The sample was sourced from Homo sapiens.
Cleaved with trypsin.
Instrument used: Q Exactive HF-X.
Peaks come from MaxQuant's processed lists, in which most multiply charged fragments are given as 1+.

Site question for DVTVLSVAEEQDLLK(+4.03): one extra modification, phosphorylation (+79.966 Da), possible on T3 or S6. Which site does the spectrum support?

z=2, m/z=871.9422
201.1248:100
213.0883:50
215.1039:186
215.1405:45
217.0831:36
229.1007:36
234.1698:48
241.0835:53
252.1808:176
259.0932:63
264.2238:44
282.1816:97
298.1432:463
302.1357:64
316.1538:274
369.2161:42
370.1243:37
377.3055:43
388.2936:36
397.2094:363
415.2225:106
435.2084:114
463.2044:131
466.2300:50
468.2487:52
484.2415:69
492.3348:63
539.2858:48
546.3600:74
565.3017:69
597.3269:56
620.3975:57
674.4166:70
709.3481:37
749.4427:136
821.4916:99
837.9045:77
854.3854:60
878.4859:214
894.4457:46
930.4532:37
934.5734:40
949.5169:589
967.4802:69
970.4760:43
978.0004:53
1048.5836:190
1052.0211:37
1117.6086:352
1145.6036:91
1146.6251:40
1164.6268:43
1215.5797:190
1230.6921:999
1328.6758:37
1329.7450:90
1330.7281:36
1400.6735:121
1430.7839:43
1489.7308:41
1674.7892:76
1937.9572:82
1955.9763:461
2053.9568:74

Agreement with b3 at 316.1538, b4 at 415.2225 and y10 at 1215.5797 is found for S6 but not for T3. S6 bears the modification, and the peptide is DVTVLS(+79.97)VAEEQDLLK(+4.03).

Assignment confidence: 99%
Fragment ions:
m/z 264.2238: y2
m/z 377.3055: y3
m/z 492.3348: y4
m/z 620.3975: y5
m/z 749.4427: y6
m/z 878.4859: y7
m/z 949.5169: y8
m/z 1048.5836: y9
m/z 1215.5797: y10
m/z 1328.6758: y11
m/z 215.1039: b2
m/z 316.1538: b3
m/z 415.2225: b4
m/z 1117.6086: y10-H3PO4
m/z 1230.6921: y11-H3PO4
m/z 1329.7450: y12-H3PO4
m/z 1430.7839: y13-H3PO4
m/z 298.1432: b3-H2O
m/z 397.2094: b4-H2O
m/z 597.3269: b6-H3PO4
m/z 201.1248: int. VT
m/z 241.0835: int. EE-H2O
m/z 259.0932: int. EE